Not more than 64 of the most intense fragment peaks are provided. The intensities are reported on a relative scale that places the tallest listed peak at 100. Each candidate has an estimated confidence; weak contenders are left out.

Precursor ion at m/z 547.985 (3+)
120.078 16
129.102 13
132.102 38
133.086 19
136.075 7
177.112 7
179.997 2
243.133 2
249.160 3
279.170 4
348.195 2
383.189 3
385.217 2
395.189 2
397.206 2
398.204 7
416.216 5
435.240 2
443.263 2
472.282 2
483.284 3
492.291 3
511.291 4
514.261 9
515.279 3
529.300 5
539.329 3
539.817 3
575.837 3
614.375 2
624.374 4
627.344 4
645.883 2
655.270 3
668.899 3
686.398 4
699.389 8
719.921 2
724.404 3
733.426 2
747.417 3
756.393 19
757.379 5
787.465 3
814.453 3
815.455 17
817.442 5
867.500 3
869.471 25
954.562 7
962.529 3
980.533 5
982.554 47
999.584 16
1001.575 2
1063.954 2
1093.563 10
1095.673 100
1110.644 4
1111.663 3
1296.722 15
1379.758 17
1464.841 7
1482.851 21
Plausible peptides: {"DRLEIELLKGETIL": "confident, 99%"}
Formula: C73H128N18O24
Theoretical neutral mass: 1640.9349 Da
Share of listed intensity explained: 38%
Backbone bonds with an ion: 10 of 13
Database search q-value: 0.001
Source protein: Vascular cell adhesion protein 1 (VCAM1, P19320)
Protein's organism: Homo sapiens
Precursor neutral mass: 1640.933 Da
Order not shown by the fragments: D1-L3, G10-E11
Assignments:
| m/z | ion |
|---|---|
| 132.102 | y1 |
| 385.217 | b3 |
| 416.216 | KGET internal |
| 435.240 | b7++ |
| 514.261 | b4 |
| 575.837 | b10-NH3++ |
| 627.344 | b5 |
| 699.389 | b12++ |
| 747.417 | b13-NH3++ |
| 756.393 | b6 |
| 869.471 | b7 |
| 954.562 | a8 |
| 982.554 | b8 |
| 1110.644 | b9 |
| 1111.663 | y10-NH3 |
| 1296.722 | b11 |
| 1379.758 | b12-H2O |

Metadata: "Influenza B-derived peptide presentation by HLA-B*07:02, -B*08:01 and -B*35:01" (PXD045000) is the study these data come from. Organism of origin: Homo sapiens. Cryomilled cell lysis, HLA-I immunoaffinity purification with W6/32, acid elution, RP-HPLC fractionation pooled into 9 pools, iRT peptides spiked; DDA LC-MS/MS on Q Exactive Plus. The peptides under study were measured in the absence of a protease digestion step.